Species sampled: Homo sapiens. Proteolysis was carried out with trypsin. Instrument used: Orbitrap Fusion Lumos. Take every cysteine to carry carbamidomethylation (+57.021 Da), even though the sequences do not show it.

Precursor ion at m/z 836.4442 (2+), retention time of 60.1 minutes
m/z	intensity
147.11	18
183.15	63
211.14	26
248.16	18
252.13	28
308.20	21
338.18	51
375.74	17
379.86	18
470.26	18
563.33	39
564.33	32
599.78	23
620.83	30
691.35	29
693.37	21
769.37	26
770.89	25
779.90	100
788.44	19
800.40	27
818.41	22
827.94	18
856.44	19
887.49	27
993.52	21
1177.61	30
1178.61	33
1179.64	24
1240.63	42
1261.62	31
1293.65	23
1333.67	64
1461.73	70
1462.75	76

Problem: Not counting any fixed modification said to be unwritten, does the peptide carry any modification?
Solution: Modifications to report: none.

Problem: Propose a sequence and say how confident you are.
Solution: LPPATQAHYGGAFLTK [99%]

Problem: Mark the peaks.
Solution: 779.90 (y15++), 1461.73 (y14), 183.15 (a2), 211.14 (b2), 770.89 (y15-H2O++), 1293.65 (y12), 993.52 (y9), 308.20 (b3), 856.44 (y8), 827.94 (precursor-NH3++), 147.11 (y1), 248.16 (y2)

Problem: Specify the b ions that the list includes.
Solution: b2 and b3.